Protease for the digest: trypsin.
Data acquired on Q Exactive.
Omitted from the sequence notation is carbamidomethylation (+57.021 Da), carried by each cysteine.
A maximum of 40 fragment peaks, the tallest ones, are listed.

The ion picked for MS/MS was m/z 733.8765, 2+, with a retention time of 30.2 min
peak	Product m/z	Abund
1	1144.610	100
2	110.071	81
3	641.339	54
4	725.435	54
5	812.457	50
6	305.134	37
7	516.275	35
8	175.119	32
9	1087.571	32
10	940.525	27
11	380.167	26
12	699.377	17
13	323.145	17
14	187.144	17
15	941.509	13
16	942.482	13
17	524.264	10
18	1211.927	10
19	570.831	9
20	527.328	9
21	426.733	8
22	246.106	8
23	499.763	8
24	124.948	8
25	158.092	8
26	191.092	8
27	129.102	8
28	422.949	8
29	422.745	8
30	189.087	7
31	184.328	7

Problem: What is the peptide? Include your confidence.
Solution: {"NAHGFQSPTGPVVR": "near certain"}

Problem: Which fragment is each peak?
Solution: 1144.610 -> y11 | 110.071 -> immonium H | 641.339 -> y12 2+ | 725.435 -> y7 | 812.457 -> y8 | 305.134 -> b3-H2O | 175.119 -> y1 | 1087.571 -> y10 | 940.525 -> y9 | 380.167 -> b4 | 323.145 -> b3 | 527.328 -> y5 | 158.092 -> a2

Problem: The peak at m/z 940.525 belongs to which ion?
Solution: Identity of m/z 940.525: y9 - the last 9 residues (QSPTGPVVR), charge 1+.

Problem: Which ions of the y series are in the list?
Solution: y1, y5, y7, y8, y9, y10, y11 and y12.